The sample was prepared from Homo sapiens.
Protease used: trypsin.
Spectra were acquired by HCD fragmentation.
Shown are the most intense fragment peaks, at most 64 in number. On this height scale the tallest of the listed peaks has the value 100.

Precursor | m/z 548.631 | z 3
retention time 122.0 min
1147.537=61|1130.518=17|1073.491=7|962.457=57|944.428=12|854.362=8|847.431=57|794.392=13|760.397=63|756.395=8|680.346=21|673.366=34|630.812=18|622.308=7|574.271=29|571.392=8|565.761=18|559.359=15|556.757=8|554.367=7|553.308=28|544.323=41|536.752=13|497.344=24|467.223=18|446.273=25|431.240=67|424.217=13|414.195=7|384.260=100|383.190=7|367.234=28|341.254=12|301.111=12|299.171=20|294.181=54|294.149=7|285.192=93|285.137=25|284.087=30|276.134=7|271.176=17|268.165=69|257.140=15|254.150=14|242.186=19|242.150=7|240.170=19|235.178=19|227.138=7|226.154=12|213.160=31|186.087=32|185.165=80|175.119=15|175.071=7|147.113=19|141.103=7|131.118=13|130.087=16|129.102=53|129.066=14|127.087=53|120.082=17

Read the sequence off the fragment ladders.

In neutral form, the 3+ precursor at m/z 548.631 has a mass of 1642.871 Da.

The y ladder begins at 19.018 (water plus a proton) and is read from the C-terminus:
y1 147.113: +128.095 = K
y2 294.181: +147.068 = F
y3 431.240: +137.059 = H
y4 544.323: +113.083 = L/I
y5 673.366: +129.043 = E
y6 760.397: +87.031 = S
y7 847.431: +87.034 = S
y8 962.457: +115.026 = D
y10 1147.537: +185.080 = a gap that fits A + N, or G + Q (order open)
Between the last y ion and the whole peptide (MH+): 496.34 = a gap (residues unknown)

b ladder as read from the N-terminus, with a proton (1.007) as the base:
b2 285.192: +284.185 = a gap that fits K + R (order open)
b3 384.260: +99.068 = V
b4 497.344: +113.084 = L/I
b5 554.367: +57.023 = G

Given the precursor mass, the b ion at 554.367 and the y ion at 962.457 break bonds that are 128.06 apart: Q

These steps get as far as {284.185}VLGQDSSELHFK, leaving the gaps open. L is written for L/I.

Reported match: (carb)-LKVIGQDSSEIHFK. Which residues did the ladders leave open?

(carb)-LK accounts for the 284.185 gap (calc. 284.185).
The whole peptide comes to 1642.868 Da, against 1642.871 measured.

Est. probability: 99%
Ion assignments: {"immonium F": 120.082, "a1": 129.102, "y1-NH3": 130.087, "y1": 147.113, "int. SS": 175.071, "int. VI-CO": 185.165, "int. GQ": 186.087, "int. VI": 213.160, "b4-H2O^2": 240.170, "b2-NH3": 268.165, "b2": 285.192, "y2": 294.181, "int. IGQ": 299.171, "int. GQD": 301.111, "int. KVI": 341.254, "b3-NH3": 367.234, "b3": 384.260, "int. IGQD": 414.195, "y7^2": 424.217, "y3": 431.240, "int. SEIH": 467.223, "b4": 497.344, "y9-H2O^2": 536.752, "y4": 544.323, "b5": 554.367, "y10-NH3^2": 565.761, "y10^2": 574.271, "y11^2": 630.812, "y5": 673.366, "y12^2": 680.346, "y6": 760.397, "y7": 847.431, "y8": 962.457, "y9-NH3": 1073.491, "y10-NH3": 1130.518, "y10": 1147.537}